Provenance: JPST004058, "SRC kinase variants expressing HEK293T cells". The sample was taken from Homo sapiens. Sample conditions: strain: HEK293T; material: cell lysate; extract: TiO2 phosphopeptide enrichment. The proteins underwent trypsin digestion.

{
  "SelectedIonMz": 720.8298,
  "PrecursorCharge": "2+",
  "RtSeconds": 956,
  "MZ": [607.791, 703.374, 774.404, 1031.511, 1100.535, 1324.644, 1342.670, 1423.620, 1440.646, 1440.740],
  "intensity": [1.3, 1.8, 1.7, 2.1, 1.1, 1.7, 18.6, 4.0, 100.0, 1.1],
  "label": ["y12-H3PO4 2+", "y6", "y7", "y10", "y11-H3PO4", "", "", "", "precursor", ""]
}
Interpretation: KNS[Phospho]GAEAAQLSER, very likely, 90%
Theoretical neutral mass: 1439.6406 Da; Matched intensity: 81%; Bond coverage: 3 of 12; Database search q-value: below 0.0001; Measured neutral mass: 1439.645 Da; Residues the ladder does not order: K1-S3, G4-E6, A8-R13